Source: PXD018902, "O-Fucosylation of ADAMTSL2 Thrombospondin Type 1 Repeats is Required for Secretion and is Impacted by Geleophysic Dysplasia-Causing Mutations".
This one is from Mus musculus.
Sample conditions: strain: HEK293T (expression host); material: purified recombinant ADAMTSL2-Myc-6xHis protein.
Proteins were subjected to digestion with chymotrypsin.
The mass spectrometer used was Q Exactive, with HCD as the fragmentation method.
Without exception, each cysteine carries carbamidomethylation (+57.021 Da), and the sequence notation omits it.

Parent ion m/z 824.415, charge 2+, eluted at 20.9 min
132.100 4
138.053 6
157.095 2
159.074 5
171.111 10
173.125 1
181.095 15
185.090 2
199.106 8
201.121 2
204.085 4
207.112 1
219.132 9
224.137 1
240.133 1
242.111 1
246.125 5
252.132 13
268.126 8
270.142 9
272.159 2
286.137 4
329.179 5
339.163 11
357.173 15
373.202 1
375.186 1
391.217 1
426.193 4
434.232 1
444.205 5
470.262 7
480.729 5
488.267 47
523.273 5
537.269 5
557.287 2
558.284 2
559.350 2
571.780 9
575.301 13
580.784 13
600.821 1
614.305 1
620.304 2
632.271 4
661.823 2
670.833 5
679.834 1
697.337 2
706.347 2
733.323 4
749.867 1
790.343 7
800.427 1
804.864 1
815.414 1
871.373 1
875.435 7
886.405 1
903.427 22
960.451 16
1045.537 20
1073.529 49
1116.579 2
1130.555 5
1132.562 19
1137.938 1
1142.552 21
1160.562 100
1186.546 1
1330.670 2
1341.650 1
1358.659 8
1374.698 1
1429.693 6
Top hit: CLSRDTGLGLSPTASL (prob. 99%)
Monoisotopic mass: 1646.8298 Da; Cleavages seen: 12 of 15; Residues the ladder does not order: C1-L2, S3-D5
Explained peaks: 1160.562 b11; 1073.529 b10; 488.267 y5; 903.427 b8; 1142.552 b11-H2O; 1045.537 a10; 1132.562 a11; 960.451 b9; 357.173 internal SPTA; 181.095 internal PT-H2O; 252.132 internal PTA-H2O; 575.301 y6; 580.784 b11^2; 171.111 internal GL; 571.780 b11-H2O^2; 270.142 internal PTA; 219.132 y2; 199.106 internal PT; 268.126 internal SPT-H2O; 1358.659 b13; 470.262 y5-H2O; 875.435 a8; 790.343 b7; 1429.693 b14; 480.729 b9^2; 159.074 internal TG; 537.269 b10^2; 329.179 internal TGLG; 246.125 a2; 670.833 b13-H2O^2; 132.100 y1; 733.323 b6; 286.137 internal SPT; 632.271 b5; 272.159 y3-H2O; 201.121 y2-H2O; 706.347 b14-H2O^2; 620.304 b12-H2O^2; 185.090 internal SP; 157.095 internal SP-CO; 557.287 y6-H2O; 1330.670 a13; 749.867 b15-H2O^2; 1374.698 y14; 391.217 y4; 373.202 y4-H2O; 886.405 b8-NH3; 679.834 b13^2; 815.414 parent-H2O^2